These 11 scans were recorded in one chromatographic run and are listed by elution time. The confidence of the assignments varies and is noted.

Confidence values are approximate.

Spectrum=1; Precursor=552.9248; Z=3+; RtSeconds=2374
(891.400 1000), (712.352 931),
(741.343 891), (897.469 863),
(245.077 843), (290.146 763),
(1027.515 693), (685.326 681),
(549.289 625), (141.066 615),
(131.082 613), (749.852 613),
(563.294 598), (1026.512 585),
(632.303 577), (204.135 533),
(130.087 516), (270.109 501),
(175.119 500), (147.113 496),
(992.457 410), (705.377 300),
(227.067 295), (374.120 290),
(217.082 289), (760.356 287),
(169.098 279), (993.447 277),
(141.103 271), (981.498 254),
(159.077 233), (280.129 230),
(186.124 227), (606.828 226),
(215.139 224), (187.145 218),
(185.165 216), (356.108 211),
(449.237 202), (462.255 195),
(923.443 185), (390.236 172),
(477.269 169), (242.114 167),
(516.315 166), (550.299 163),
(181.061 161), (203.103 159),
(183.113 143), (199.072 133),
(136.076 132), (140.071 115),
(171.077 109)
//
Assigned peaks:
m/z 130.087: y1-NH3+
m/z 131.082: a2+
m/z 136.076: immonium Y
m/z 141.066: b2-H2O+
m/z 147.113: y1+
m/z 159.077: b2+
m/z 199.072: int SE-H2O
m/z 217.082: int SE
m/z 227.067: int ED-H2O
m/z 245.077: int ED
m/z 270.109: b3-H2O+
m/z 356.108: int EDE-H2O
m/z 374.120: int EDE
m/z 449.237: y7++
m/z 462.255: y4+
m/z 549.289: y5+
m/z 563.294: y9++
m/z 685.326: y11++
m/z 712.352: y6+
m/z 741.343: y12-NH3++
m/z 749.852: y12++
m/z 897.469: y7+
m/z 1026.512: y8+
m/z 1027.515: y8+ iso1
Top candidate: GTEDEVEK(cam)YSESVK
Confidence in the match: strong, 90%

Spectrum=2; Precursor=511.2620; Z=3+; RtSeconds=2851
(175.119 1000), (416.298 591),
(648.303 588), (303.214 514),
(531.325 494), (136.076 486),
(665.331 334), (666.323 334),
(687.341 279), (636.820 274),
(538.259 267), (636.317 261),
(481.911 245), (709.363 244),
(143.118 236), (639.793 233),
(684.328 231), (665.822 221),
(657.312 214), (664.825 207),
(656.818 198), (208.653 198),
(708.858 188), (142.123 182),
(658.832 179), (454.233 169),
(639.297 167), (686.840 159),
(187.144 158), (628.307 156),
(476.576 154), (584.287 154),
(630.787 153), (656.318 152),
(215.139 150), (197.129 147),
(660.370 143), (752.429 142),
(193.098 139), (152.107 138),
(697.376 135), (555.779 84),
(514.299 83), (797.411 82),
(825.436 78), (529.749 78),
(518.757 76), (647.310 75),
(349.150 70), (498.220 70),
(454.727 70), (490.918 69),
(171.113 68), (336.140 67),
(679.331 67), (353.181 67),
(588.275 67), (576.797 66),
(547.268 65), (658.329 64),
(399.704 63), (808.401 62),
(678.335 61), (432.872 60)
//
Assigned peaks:
m/z 136.076: immonium Y
m/z 175.119: y1+
m/z 187.144: a2+
m/z 197.129: b2-H2O+
m/z 208.653: y3++
m/z 215.139: b2+
m/z 303.214: y2+
m/z 416.298: y3+
m/z 454.233: y7-H2O++
m/z 454.727: y7-NH3++
m/z 514.299: y4-NH3+
m/z 518.757: y8-NH3++
m/z 531.325: y4+
m/z 679.331: b11++
m/z 684.328: y5+
m/z 797.411: y6+
Top candidate: LTYTQQLEDLKR with an aluminium ion in place of three protons (+23.958 Da); the site is not settled
Confidence in the match: strong, 90%

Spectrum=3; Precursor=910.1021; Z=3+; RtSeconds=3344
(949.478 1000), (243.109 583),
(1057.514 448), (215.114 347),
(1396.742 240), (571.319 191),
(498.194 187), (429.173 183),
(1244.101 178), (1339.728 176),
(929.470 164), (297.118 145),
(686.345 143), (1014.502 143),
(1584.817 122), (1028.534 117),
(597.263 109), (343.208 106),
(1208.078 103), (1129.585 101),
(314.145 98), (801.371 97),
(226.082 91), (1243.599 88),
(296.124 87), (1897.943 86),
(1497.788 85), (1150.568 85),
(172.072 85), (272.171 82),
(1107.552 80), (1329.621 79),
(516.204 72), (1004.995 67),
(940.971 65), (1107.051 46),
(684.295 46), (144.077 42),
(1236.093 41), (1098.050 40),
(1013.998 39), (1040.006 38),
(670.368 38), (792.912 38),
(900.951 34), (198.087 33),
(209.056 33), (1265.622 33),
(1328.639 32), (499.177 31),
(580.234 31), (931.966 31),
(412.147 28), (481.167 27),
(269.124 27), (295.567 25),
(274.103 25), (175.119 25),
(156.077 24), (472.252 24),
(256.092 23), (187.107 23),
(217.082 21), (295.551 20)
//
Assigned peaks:
m/z 144.077: a1+
m/z 172.072: b1+
m/z 175.119: y1+
m/z 187.107: int SV
m/z 215.114: a2+
m/z 217.082: int SE
m/z 226.082: b2-NH3+
m/z 243.109: b2+
m/z 256.092: int ADS-H2O
m/z 272.171: y2+
m/z 274.103: int ADS
m/z 297.118: b3-NH3+
m/z 314.145: b3+
m/z 343.208: y3+
m/z 412.147: b4-NH3+
m/z 429.173: b4+
m/z 472.252: y4+
m/z 498.194: b5-H2O+
m/z 499.177: b5-NH3+
m/z 516.204: b5+
m/z 571.319: y5+
m/z 597.263: b6-H2O+
m/z 670.368: y12++
m/z 684.295: b7-H2O+
m/z 686.345: y6+
m/z 792.912: y15++
m/z 801.371: y7+
m/z 900.951: y17++
m/z 929.470: y8+
m/z 940.971: y18-NH3++
m/z 949.478: y18++
m/z 1004.995: y19-H2O++
m/z 1013.998: y19++
m/z 1028.534: y9+
m/z 1057.514: y20++
m/z 1098.050: y21-H2O++
m/z 1107.051: y21++
m/z 1107.552: y21++ iso1
m/z 1129.585: y10+
m/z 1150.568: y22++
m/z 1208.078: y23++
m/z 1243.599: y24++
m/z 1244.101: y24++ iso1
m/z 1339.728: y12+
m/z 1396.742: y13+
m/z 1497.788: y14+
m/z 1584.817: y15+
m/z 1897.943: y18+
Top candidate: (cam)-NAADSVSEPSESTGPITVKDDVEAPR
Confidence in the match: strong, 85%

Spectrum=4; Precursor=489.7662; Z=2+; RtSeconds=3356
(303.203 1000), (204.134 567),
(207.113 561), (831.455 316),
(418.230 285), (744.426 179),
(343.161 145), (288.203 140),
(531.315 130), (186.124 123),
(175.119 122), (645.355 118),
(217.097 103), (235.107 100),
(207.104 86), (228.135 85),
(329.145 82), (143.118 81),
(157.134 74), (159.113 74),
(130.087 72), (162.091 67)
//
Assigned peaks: no assignments
Top candidate: unidentified

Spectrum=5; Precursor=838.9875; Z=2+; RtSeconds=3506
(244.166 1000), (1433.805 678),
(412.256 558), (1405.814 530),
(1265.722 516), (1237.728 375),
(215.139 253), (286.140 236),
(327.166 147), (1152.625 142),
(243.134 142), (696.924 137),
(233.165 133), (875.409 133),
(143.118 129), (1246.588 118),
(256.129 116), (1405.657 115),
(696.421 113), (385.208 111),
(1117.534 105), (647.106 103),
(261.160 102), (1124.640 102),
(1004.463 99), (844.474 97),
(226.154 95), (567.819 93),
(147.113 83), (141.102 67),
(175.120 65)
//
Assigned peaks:
m/z 143.118: a1+
m/z 147.113: y1+
m/z 215.139: int TL
m/z 226.154: y2-H2O+
m/z 244.166: y2+
m/z 286.140: b2+
m/z 385.208: b3+
m/z 412.256: y4+
m/z 567.819: b10-H2O++
m/z 696.421: y13++
m/z 696.924: y13++ iso1
m/z 1237.728: a11+
m/z 1265.722: b11+
m/z 1405.814: a13+
m/z 1433.805: b13+
Top candidate: (cam)-LDVTARPIQTLPAPK
Confidence in the match: very weak, 35%

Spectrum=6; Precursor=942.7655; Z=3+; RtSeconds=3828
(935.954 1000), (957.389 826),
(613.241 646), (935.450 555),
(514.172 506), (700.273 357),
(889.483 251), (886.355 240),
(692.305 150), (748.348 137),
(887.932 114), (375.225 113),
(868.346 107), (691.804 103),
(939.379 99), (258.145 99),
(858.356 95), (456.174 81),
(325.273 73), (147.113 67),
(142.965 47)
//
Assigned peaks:
m/z 147.113: y1+
m/z 258.145: y2-H2O+
m/z 375.225: y3+
m/z 456.174: int PEND
m/z 514.172: b4+
m/z 613.241: b5+
m/z 700.273: b6+
m/z 858.356: a7+
m/z 868.346: b7-H2O+
m/z 886.355: b7+
m/z 889.483: y7+
m/z 935.450: y17++
m/z 935.954: y17++ iso1
m/z 939.379: b8-H2O+
m/z 957.389: b8+
Top candidate: (fo)-TSC(cam)HVSWAPPENDGGSQVTHYIVEK
Confidence in the match: weak, 40%

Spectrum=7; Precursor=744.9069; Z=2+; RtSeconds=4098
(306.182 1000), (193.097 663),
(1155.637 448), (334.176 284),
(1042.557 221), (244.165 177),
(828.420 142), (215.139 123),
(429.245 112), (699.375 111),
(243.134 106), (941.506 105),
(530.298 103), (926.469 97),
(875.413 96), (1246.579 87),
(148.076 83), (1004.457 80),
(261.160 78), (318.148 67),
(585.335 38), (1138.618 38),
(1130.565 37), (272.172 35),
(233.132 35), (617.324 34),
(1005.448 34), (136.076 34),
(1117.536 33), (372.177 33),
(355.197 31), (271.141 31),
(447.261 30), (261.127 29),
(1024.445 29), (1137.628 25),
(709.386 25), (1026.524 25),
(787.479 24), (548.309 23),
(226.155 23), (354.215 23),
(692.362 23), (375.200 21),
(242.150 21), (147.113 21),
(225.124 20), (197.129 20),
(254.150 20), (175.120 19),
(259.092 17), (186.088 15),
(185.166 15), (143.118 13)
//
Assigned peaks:
m/z 136.076: immonium Y
m/z 147.113: y1+
m/z 186.088: int GQ
m/z 193.097: a1+
m/z 197.129: int LT-H2O
m/z 215.139: int LT
m/z 225.124: int IE-H2O
m/z 226.155: y2-H2O+
m/z 243.134: int IE
m/z 244.165: y2+
m/z 271.141: int NGV
m/z 306.182: a2+
m/z 334.176: b2+
m/z 354.215: y3-H2O+
m/z 355.197: y3-NH3+
m/z 429.245: y4+
m/z 447.261: b3+
m/z 530.298: b4-H2O+
m/z 548.309: b4+
m/z 585.335: y6+
m/z 699.375: y7+
m/z 828.420: y8+
m/z 941.506: y9+
m/z 1042.557: y10+
m/z 1137.628: y11-H2O+
m/z 1138.618: y11-NH3+
m/z 1155.637: y11+
Top candidate: (cam)-YILTIENGVGQPK
Confidence in the match: weak, 55%

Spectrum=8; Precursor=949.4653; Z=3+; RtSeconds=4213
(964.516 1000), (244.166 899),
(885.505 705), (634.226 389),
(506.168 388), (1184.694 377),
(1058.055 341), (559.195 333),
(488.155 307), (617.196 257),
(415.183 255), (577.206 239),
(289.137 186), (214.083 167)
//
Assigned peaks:
m/z 244.166: y2+
m/z 415.183: int PSET
m/z 488.155: b4-H2O+
m/z 506.168: b4+
m/z 559.195: b5-H2O+
m/z 577.206: b5+
m/z 617.196: b6-NH3+
m/z 634.226: b6+
m/z 885.505: y8+
m/z 964.516: y18++
m/z 1184.694: y11+
Top candidate: (cam)-C(cam)SNSAGVGEPSETTEVTVVGDKLDIPK
Confidence in the match: weak, 40%

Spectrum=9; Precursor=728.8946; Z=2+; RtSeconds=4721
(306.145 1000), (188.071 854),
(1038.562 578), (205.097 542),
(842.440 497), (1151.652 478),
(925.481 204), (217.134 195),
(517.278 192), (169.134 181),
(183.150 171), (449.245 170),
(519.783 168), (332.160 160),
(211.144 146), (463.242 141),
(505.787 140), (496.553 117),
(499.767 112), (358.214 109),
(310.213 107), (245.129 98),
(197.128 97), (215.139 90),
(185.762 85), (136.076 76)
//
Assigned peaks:
m/z 169.134: int PV-CO
m/z 183.150: a2+
m/z 197.128: int PV
m/z 205.097: y1+
m/z 211.144: b2+
m/z 215.139: int IT
m/z 217.134: int PF-CO
m/z 245.129: int PF
m/z 306.145: y2+
m/z 310.213: int PVI
m/z 332.160: int PFS
m/z 358.214: b3+
m/z 517.278: int PFSGK
m/z 519.783: b10++
m/z 842.440: b8+
m/z 1038.562: b10+
m/z 1151.652: b11+
Top candidate: IPFSGKPDPVITW
Confidence in the match: very strong, 99%

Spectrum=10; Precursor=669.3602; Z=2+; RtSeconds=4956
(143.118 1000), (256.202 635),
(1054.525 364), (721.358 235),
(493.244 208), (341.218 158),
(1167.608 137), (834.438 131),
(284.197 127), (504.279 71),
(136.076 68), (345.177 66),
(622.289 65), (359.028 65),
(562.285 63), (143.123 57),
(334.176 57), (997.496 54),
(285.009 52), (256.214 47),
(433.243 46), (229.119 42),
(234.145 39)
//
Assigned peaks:
m/z 136.076: immonium Y
m/z 143.118: a1+
m/z 229.119: int VE
m/z 234.145: y2+
m/z 256.202: a2+
m/z 284.197: b2+
m/z 334.176: int LGY
m/z 341.218: b3+
m/z 345.177: y3-NH3+
m/z 433.243: int GYIV
m/z 493.244: y4+
m/z 504.279: b4+
m/z 622.289: y5+
m/z 721.358: y6+
m/z 834.438: y7+
m/z 997.496: y8+
m/z 1054.525: y9+
m/z 1167.608: y10+
Top candidate: (cam)-ILGYIVEMQSK
Confidence in the match: strong, 85%

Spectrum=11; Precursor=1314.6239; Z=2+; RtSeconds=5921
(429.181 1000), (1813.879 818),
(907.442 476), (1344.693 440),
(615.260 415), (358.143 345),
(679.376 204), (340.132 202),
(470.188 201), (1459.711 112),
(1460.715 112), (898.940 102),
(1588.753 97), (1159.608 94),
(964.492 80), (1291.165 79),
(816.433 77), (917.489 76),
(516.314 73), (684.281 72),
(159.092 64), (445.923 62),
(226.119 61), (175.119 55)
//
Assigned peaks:
m/z 159.092: immonium W
m/z 175.119: y1+
m/z 226.119: int PQ
m/z 340.132: b3-H2O+
m/z 358.143: b3+
m/z 429.181: b4+
m/z 470.188: int PQED
m/z 516.314: y4+
m/z 615.260: b5+
m/z 679.376: y5+
m/z 684.281: b6-H2O+
m/z 816.433: y6+
m/z 898.940: y16-NH3++
m/z 907.442: y16++
m/z 917.489: y7+
m/z 1159.608: y9+
m/z 1344.693: y12+
m/z 1459.711: y13+
m/z 1460.715: y13+ iso1
m/z 1588.753: y14+
m/z 1813.879: y16+
Top candidate: C(pyrocam)TLAWSLPQEDGGAEITHYIVER
Confidence in the match: moderate, 70%

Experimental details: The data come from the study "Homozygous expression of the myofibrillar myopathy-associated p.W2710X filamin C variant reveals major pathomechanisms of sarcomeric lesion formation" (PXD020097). Sample from Mus musculus. Sample conditions: material: soleus muscle fiber sarcoplasm, laser-microdissected; extract: tryptic digest. The protease used was trypsin. These spectra were measured on Q Exactive.